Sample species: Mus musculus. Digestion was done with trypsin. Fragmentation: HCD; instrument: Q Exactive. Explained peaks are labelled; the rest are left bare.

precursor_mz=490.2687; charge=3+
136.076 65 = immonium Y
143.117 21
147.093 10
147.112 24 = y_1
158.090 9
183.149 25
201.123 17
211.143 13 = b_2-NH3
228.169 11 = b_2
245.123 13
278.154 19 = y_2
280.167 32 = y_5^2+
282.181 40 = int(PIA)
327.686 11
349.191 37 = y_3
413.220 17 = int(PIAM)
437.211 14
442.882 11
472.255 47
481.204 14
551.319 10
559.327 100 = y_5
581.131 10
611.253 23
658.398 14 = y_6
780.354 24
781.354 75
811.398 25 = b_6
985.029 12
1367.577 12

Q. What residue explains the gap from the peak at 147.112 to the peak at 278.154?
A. The peaks are 131.042 apart, matching methionine (M) with residue mass 131.040.

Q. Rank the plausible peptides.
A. VKQYYEVPIAMK
Confidence: 0.99
Other candidates: none found